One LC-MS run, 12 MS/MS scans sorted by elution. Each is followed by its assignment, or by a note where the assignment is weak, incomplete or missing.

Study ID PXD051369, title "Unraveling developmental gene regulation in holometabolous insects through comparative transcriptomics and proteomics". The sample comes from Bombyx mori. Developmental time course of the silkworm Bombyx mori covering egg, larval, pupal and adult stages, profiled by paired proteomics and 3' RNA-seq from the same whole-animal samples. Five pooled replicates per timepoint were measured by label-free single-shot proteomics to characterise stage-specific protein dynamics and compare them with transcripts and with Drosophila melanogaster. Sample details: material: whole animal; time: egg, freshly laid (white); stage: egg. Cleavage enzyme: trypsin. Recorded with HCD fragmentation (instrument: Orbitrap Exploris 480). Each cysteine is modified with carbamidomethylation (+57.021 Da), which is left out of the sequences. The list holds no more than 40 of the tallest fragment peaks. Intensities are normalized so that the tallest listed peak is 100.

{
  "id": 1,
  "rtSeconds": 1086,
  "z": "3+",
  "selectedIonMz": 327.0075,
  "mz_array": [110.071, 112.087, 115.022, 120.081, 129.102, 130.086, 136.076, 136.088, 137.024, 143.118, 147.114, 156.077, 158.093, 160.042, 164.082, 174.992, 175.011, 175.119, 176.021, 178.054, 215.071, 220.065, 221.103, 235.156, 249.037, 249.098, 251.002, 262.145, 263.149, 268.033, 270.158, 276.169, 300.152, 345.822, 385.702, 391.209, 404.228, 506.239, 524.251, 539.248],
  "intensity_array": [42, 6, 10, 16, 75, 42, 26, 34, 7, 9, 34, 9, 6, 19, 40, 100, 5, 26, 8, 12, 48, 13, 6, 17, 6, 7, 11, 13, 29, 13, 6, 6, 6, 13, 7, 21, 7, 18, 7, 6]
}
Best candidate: no confident match
Precursor neutral mass: 978.001 Da

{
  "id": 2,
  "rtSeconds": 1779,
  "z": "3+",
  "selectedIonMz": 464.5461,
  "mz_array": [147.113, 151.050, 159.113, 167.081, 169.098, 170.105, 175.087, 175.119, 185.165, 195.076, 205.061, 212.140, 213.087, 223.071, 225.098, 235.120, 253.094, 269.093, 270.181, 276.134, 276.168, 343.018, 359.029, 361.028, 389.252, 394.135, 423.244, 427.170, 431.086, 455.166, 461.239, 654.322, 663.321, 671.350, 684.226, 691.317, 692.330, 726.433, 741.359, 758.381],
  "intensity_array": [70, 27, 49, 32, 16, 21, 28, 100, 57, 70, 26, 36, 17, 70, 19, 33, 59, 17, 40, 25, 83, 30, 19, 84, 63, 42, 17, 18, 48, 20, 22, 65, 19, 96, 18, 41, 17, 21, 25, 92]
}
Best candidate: no reliable match
Precursor neutral mass: 1390.616 Da

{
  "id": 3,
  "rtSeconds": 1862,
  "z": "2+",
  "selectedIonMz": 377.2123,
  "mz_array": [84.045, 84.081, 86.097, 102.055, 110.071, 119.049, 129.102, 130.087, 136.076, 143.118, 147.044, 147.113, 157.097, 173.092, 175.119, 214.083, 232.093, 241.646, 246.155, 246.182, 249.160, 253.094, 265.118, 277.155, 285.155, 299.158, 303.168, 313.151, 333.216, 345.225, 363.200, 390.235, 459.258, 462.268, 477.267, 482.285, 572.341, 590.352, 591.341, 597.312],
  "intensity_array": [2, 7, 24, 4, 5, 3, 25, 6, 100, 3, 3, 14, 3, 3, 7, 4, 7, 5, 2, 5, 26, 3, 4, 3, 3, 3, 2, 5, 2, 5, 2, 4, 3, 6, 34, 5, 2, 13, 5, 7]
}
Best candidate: YLSGSVK (0.98)
PTMs: none
Chemical formula: C34H56N8O11
Calculated mass: 752.4069 Da
Mass error: +4.2 ppm
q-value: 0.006
Precursor neutral mass: 752.410 Da
Identified fragments: 84.081: Imm-K-NH3 | 86.097: Imm-L/I | 129.102: y1-H2O | 130.087: y1-NH3 | 136.076: Imm-Y | 147.113: y1 | 214.083: int(SGS-H2O) | 232.093: int(SGS) | 246.182: y2 | 249.160: a2 | 277.155: b2 | 333.216: y3 | 390.235: y4 | 459.258: y5-H2O | 477.267: y5 | 572.341: y6-H2O | 590.352: y6

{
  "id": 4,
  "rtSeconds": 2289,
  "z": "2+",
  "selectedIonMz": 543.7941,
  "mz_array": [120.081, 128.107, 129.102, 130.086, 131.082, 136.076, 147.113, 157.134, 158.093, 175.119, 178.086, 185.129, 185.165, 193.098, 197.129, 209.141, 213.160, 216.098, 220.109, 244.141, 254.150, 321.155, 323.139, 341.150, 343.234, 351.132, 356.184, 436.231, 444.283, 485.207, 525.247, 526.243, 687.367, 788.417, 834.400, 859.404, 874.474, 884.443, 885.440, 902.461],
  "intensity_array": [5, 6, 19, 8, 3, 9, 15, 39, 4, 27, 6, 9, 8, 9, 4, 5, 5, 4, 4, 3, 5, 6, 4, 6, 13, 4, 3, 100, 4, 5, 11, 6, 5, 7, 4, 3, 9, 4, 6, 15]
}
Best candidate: AINTNETPVK (0.98)
PTMs: none
Chemical formula: C46H79N13O17
Calculated mass: 1085.5717 Da
Mass error: +1.8 ppm
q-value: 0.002
Precursor neutral mass: 1085.574 Da
Identified fragments: 129.102: y1-H2O | 130.086: y1-NH3 | 147.113: y1 | 157.134: a2 | 185.129: b2 | 343.234: y3 | 444.283: y4 | 687.367: y6 | 788.417: y7 | 884.443: y8-H2O | 885.440: y8-NH3 | 902.461: y8

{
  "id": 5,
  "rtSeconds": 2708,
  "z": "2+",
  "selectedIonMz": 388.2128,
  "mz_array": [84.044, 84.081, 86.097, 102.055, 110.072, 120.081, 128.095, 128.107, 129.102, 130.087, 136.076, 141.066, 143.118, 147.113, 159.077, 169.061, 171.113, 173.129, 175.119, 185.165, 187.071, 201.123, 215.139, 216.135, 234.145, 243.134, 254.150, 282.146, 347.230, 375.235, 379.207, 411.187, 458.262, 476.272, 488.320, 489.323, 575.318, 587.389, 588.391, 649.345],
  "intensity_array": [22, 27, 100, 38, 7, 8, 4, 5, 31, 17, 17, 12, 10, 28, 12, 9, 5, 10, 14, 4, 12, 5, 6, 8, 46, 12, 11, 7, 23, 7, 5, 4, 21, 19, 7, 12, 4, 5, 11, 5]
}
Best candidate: EGLELSK (0.90)
PTMs: none
Chemical formula: C33H58N8O13
Calculated mass: 774.4123 Da
Mass error: -1.7 ppm
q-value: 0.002
Precursor neutral mass: 774.411 Da
Identified fragments: 84.044: Imm-E-H2O | 84.081: Imm-K-NH3 | 86.097: Imm-L/I | 102.055: a1 | 129.102: y1-H2O | 130.087: y1-NH3 | 143.118: int(GL-CO) | 147.113: y1 | 159.077: a2 | 169.061: b2-H2O | 171.113: int(GL) | 173.129: int(LS-CO) | 187.071: b2 | 201.123: int(LS) | 215.139: int(LE-CO) | 216.135: y2-H2O | 234.145: y2 | 243.134: int(LE) | 282.146: b3-H2O | 347.230: y3 | 379.207: prec-H2O++ | 411.187: b4-H2O | 458.262: y4-H2O | 476.272: y4

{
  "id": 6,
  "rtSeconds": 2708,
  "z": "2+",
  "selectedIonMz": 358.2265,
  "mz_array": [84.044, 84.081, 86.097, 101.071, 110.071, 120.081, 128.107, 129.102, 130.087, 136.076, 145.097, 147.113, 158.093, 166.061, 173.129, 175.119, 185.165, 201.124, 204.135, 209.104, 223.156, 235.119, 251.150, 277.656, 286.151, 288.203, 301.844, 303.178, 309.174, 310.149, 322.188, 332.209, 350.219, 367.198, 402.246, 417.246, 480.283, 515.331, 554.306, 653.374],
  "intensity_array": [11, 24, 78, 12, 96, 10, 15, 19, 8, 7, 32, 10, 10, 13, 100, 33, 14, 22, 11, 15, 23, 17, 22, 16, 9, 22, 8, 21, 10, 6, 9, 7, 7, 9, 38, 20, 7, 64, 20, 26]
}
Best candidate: SIIVGAR (0.75)
Precursor neutral mass: 714.438 Da
Identified fragments: 86.097: Imm-L/I | 158.093: y1-NH3 | 173.129: a2 | 175.119: y1 | 201.124: b2 | 286.151: y3-NH3 | 303.178: y3 | 402.246: y4 | 515.331: y5

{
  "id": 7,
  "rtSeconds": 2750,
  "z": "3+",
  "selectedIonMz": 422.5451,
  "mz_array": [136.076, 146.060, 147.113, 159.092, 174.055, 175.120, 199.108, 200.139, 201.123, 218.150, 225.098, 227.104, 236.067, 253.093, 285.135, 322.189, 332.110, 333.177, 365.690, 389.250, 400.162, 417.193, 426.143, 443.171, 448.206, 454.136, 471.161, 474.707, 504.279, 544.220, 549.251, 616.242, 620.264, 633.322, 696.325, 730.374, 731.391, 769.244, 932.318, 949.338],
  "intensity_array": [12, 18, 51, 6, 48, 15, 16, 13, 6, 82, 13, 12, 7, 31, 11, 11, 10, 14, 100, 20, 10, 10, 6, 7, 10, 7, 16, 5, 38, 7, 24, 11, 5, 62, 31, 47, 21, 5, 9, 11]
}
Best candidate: unassigned
Precursor neutral mass: 1264.613 Da

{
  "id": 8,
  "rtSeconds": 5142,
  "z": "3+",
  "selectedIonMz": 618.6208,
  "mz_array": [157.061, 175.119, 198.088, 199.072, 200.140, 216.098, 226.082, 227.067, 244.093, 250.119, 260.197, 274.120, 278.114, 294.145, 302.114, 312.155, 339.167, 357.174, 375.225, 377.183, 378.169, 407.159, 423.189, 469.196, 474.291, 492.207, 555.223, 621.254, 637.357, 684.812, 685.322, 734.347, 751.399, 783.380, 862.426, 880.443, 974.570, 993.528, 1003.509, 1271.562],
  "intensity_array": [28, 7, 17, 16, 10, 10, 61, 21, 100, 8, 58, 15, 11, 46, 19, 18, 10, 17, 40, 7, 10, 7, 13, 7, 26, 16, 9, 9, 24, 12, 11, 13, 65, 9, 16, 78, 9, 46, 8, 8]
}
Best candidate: DWIAPPEFDHAEAEAR (0.70)
Precursor neutral mass: 1852.841 Da
Identified fragments: 175.119: y1 | 274.120: a2 | 302.114: b2 | 684.812: y12++ | 783.380: y7 | 1271.562: y11

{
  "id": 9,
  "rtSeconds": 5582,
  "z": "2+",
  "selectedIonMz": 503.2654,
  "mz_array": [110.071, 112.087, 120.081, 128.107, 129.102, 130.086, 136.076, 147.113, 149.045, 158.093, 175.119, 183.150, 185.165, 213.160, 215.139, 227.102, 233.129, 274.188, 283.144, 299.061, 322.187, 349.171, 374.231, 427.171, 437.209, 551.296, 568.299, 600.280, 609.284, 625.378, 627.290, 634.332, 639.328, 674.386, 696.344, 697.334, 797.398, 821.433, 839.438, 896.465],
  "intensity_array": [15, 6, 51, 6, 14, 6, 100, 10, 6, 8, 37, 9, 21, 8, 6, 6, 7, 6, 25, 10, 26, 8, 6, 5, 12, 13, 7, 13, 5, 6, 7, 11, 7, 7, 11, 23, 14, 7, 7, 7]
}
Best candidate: none found
Precursor neutral mass: 1004.516 Da

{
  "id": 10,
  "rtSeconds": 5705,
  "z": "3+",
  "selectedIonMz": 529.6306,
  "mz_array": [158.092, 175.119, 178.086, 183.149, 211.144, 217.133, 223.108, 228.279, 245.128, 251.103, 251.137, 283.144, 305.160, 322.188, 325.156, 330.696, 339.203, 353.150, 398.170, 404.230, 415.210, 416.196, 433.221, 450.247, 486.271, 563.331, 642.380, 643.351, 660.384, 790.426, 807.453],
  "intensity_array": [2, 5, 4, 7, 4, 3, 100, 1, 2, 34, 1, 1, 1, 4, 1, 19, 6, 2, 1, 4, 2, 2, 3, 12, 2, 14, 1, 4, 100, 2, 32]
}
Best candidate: unidentified
Precursor neutral mass: 1585.870 Da
Several fragments fit a peptide of similar m/z: SYFPIQFR [z=2] - 175.119: y1 | 251.103: b2 | 322.188: y2 | 398.170: b3 | 450.247: y3 | 563.331: y4 | 660.384: y5 | 807.453: y6

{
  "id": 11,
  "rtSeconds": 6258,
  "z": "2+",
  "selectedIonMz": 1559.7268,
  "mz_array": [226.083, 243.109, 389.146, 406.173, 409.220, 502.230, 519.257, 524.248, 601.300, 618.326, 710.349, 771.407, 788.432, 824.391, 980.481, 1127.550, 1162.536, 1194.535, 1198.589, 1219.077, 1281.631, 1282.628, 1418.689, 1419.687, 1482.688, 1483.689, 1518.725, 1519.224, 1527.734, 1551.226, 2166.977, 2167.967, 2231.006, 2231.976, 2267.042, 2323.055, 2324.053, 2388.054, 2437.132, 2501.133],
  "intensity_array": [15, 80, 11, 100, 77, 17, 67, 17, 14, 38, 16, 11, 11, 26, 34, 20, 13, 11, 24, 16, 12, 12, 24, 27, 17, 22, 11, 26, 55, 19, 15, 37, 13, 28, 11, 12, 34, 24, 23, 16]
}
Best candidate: no reliable match
Precursor neutral mass: 3117.439 Da

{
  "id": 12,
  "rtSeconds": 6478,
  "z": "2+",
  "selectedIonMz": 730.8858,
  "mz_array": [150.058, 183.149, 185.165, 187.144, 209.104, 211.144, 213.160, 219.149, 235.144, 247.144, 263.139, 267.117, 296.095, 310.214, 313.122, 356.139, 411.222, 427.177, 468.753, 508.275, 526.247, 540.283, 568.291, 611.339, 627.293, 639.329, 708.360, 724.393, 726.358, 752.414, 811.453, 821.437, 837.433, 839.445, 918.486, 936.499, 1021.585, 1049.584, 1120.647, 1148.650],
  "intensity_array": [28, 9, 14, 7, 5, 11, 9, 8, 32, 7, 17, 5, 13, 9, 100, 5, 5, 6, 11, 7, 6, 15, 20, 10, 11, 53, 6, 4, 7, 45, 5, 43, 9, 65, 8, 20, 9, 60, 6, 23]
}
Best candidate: VFIEVMSFPYTK (0.30)
Precursor neutral mass: 1459.757 Da
Identified fragments: 219.149: a2 | 247.144: b2 | 411.222: y3 | 508.275: y4